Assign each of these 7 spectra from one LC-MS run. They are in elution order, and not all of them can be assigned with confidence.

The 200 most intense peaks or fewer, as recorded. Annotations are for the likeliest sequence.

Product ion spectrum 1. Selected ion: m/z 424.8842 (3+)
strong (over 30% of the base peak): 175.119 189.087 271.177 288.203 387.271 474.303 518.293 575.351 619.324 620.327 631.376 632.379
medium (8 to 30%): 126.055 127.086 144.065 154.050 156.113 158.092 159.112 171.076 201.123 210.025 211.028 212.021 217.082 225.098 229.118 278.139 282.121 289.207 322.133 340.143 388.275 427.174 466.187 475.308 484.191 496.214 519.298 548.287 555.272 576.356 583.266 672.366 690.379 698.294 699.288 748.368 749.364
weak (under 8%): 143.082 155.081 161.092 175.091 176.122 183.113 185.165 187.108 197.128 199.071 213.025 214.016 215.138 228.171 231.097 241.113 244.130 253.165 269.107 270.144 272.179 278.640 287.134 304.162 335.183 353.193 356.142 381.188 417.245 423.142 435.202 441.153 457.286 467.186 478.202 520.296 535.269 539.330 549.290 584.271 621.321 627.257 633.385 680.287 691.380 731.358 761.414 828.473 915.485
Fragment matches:
175.119	y1 +R
288.203	y2 +L
387.271	y3 +V
474.303	y4 +S
575.351	y5 +T
690.379	y6 +D
340.143	b3 +AMH
427.174	b4 +S
583.266	b6 +GV
698.294	b7 +D
158.092	y1-NH3
271.177	y2-NH3
672.366	y6-H2O
915.485	y9-H2O
322.133	b3-H2O
466.187	b5-H2O
680.287	b7-H2O
175.091	a2
555.272	a6
159.112	internal SV-CO
161.092	internal TS-CO
171.076	internal TS-H2O
187.108	internal SV
189.087	internal TS
199.071	internal DT-H2O
217.082	internal DT
225.098	internal HS
241.113	internal MH-CO
244.130	internal SGV
269.107	internal MH
282.121	internal HSG
381.188	internal HSGV
176.122	y1 isotope
272.179	y2-NH3 isotope
289.207	y2 isotope
388.275	y3 isotope
467.186	b5-H2O isotope
475.308	y4 isotope
576.356	y5 isotope
584.271	b6 isotope
691.380	y6 isotope
Assignment: AMHSGVDTSVLR, probability 0.99

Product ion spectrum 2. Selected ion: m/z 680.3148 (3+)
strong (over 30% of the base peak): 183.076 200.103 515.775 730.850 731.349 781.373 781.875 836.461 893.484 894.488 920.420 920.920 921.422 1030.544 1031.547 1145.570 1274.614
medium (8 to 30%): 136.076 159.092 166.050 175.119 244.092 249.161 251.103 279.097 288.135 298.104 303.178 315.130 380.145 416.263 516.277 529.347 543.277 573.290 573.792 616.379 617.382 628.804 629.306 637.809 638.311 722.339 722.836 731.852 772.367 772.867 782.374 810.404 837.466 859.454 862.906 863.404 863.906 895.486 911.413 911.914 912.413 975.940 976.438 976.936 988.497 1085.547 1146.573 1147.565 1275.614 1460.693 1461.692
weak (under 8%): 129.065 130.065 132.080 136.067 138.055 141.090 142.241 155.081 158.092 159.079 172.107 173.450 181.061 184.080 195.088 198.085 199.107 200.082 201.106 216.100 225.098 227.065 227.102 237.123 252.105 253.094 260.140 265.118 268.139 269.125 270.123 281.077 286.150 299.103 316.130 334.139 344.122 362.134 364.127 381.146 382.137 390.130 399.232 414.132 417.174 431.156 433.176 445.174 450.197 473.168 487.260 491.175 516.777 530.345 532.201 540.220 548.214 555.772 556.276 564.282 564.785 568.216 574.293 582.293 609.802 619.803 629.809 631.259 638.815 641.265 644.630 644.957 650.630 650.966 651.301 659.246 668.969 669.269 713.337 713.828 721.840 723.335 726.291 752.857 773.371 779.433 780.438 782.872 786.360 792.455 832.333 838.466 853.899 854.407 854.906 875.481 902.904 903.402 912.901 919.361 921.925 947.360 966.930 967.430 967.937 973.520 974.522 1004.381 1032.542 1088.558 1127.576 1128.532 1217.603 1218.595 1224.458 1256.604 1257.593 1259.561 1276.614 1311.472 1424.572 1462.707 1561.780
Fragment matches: no assignments
Assignment: no peptide assigned

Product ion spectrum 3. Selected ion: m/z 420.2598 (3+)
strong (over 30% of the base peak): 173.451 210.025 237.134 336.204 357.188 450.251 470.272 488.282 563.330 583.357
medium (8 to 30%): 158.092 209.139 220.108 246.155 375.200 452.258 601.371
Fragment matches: no assignments
Assignment: no reliable match

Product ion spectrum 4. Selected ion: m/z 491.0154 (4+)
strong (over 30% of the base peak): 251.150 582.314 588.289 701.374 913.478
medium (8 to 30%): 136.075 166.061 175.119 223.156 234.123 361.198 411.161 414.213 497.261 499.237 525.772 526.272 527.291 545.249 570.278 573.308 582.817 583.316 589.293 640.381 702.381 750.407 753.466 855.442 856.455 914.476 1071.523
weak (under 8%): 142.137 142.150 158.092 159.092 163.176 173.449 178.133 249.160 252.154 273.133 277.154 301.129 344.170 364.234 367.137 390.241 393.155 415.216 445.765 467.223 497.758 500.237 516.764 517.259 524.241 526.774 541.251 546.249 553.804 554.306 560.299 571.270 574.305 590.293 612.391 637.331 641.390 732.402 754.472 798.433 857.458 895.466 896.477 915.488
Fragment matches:
175.119	y1 +R
361.198	y2 +W
588.289	y5 +AS(-h2o)S
701.374	y6 +L
798.433	y7 +P
855.442	y8 +G
1071.523	y10 +TD
251.150	b2 +LH
414.213	b3 +Y
640.381	b5 +LL
753.466	b6 +L
445.765	b7++ +H
553.804	b9++ +TD
582.314	b10++ +G
158.092	y1-NH3
344.170	y2-NH3
499.237	y4-H2O
570.278	y5-H2O
573.308	b10-H2O++
223.156	a2
612.391	a5
249.160	internal YL-CO
273.133	internal HY-CO
277.154	internal YL
301.129	internal HY
364.234	internal LLH
390.241	internal YLL
411.161	internal HTDG
467.223	internal LHTD
136.075	Y immonium
159.092	W immonium
252.154	b2 isotope
415.216	b3 isotope
500.237	y4-H2O isotope
554.306	b9++ isotope
582.817	b10++ isotope
583.316	b10++ 2nd isotope
589.293	y5 isotope
590.293	y5 2nd isotope
702.381	y6 isotope
754.472	b6 isotope
Assignment: LHYLLLHTDGPLAS(-h2o)SWR, probability 0.45 or LHYLLLHTDGPLASS(-h2o)WR, probability 0.45
Same sequence; the site is what is uncertain.

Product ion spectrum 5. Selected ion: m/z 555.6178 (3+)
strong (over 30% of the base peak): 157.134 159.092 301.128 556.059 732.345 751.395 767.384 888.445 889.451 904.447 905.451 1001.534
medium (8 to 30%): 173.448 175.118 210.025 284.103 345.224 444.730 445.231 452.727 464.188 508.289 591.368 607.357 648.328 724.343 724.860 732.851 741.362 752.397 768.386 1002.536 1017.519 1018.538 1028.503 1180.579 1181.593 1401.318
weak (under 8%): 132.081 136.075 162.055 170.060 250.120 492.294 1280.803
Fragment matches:
175.118	y1 +R
345.224	y3 +GI
492.294	y4 +F
591.368	y5 +V
751.395	y6 +C(cam)
888.445	y7 +H
444.730	y7++
1001.534	y8 +I
732.345	y11-NH3++
157.134	a2
136.075	Y immonium
159.092	W immonium
445.231	y7++ isotope
732.851	y11-NH3++ isotope
752.397	y6 isotope
889.451	y7 isotope
1002.536	y8 isotope
Assignment: AIW(ox)NYIHC(cam)VFGIR, probability 0.55 or AIWNYIH(ox)C(cam)VFGIR, probability 0.15
Same sequence; the site is what is uncertain.

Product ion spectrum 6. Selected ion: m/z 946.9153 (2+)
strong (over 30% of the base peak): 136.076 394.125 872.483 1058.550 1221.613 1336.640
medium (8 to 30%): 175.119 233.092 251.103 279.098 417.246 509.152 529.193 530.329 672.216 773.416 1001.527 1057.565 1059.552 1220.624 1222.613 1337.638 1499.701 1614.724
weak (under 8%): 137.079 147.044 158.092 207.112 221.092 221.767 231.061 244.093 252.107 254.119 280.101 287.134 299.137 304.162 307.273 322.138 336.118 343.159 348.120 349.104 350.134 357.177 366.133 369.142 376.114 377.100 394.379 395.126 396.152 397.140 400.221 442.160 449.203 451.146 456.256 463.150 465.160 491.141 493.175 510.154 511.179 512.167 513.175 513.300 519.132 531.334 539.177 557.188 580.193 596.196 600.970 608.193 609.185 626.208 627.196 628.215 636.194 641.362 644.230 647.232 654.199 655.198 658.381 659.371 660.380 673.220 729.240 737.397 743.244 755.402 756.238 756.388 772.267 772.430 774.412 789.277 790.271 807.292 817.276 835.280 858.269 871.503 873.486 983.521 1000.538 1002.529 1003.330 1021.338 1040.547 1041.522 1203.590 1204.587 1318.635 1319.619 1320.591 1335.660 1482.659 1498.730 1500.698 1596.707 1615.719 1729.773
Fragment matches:
175.119	y1 +R
304.162	y2 +E
417.246	y3 +L
530.329	y4 +L
659.371	y5 +Q(deam)
773.416	y6 +N
872.483	y7 +V
1001.527	y8 +E
1058.550	y9 +G
1221.613	y10 +Y
1336.640	y11 +D
1499.701	y12 +Y
1614.724	y13 +D
279.098	b2 +YD
394.125	b3 +D
557.188	b4 +Y
672.216	b5 +D
835.280	b6 +Y
1021.338	b8 +GE
158.092	y1-NH3
287.134	y2-NH3
400.221	y3-NH3
513.300	y4-NH3
641.362	y5-H2O
755.402	y6-H2O
756.388	y6-NH3
983.521	y8-H2O
1040.547	y9-H2O
1041.522	y9-NH3
1203.590	y10-H2O
1318.635	y11-H2O
1319.619	y11-NH3
1596.707	y13-H2O
376.114	b3-H2O
539.177	b4-H2O
654.199	b5-H2O
1003.330	b8-H2O
251.103	a2
366.133	a3
529.193	a4
221.092	internal YG
231.061	internal DD
244.093	internal NQ(deam)
336.118	internal DYG
343.159	internal EVN
350.134	internal YGE
357.177	internal NQ(deam)L
442.160	internal YDY
449.203	internal YGEV
465.160	internal DYGE
509.152	internal DDYD
136.076	Y immonium
137.079	Y immonium isotope
252.107	a2 isotope
280.101	b2 isotope
395.126	b3 isotope
510.154	internal DDYD isotope
531.334	y4 isotope
655.198	b5-H2O isotope
660.380	y5 isotope
673.220	b5 isotope
873.486	y7 isotope
1002.529	y8 isotope
1059.552	y9 isotope
1204.587	y10-H2O isotope
1222.613	y10 isotope
1337.638	y11 isotope
1500.698	y12 isotope
1615.719	y13 isotope
Assignment: YDDYDYGEVNQ(deam)LLER, probability 0.90 or YDDYDYGEVN(deam)QLLER, probability 0.05
Same sequence; the site is what is uncertain.

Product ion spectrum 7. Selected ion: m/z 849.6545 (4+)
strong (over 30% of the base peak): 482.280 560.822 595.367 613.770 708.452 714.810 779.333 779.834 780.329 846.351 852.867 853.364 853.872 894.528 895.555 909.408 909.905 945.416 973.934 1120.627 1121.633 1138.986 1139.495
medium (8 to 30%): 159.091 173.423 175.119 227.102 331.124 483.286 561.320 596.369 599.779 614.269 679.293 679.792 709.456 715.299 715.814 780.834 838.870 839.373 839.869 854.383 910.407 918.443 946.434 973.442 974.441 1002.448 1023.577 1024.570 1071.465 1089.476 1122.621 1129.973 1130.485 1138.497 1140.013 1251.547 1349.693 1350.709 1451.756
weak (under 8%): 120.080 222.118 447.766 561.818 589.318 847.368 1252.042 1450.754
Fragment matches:
175.119	y1 +R
482.280	y4 +GLH
595.367	y5 +L
708.452	y6 +L
894.528	y7 +W
447.766	y7++
1023.577	y8 +E
1120.627	y9 +P
560.822	y9++
1349.693	y12 +GGD
1450.754	y13 +T
846.351	b6
945.416	b7 +V
1002.448	b8 +G
1089.476	b9 +S
613.770	b10++ +H
679.293	b11++ +M
714.810	b12++ +A
779.333	b13++ +E
852.867	b14++ +F
909.408	b15++ +L
973.442	b16++ +Q
1138.497	b20++
1251.547	b22++ +PE
1071.465	b9-H2O
1129.973	b20-NH3++
227.102	internal PE
331.124	internal TGGD
120.080	F immonium
159.091	W immonium
483.286	y4 isotope
561.320	y9++ isotope
561.818	y9++ 2nd isotope
596.369	y5 isotope
614.269	b10++ isotope
679.792	b11++ isotope
709.456	y6 isotope
779.834	b13++ isotope
780.329	b13++ 2nd isotope
780.834	b13++ 3rd isotope
853.364	b14++ isotope
853.872	b14++ 2nd isotope
909.905	b15++ isotope
910.407	b15++ 2nd isotope
1121.633	y9 isotope
1252.042	b22++ isotope
1451.756	y13 isotope
Assignment: H(cam)QC(cam)SYLVGSHMAEFLQTGGDPEWLLGLHR, probability 0.60 or (cam)-HQC(cam)SYLVGSHMAEFLQTGGDPEWLLGLHR, probability 0.05
Same sequence; the site is what is uncertain.

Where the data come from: The sample derives from Homo sapiens. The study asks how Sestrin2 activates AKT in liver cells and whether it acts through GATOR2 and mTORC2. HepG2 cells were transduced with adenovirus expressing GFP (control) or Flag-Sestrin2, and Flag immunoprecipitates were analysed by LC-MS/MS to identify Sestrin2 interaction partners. The sample: strain: HepG2; material: cell lysate; extract: anti-Flag pull-down; time: 24 h after adenovirus. The proteins had been digested by trypsin. Fragmentation by HCD; spectra measured on Orbitrap Fusion.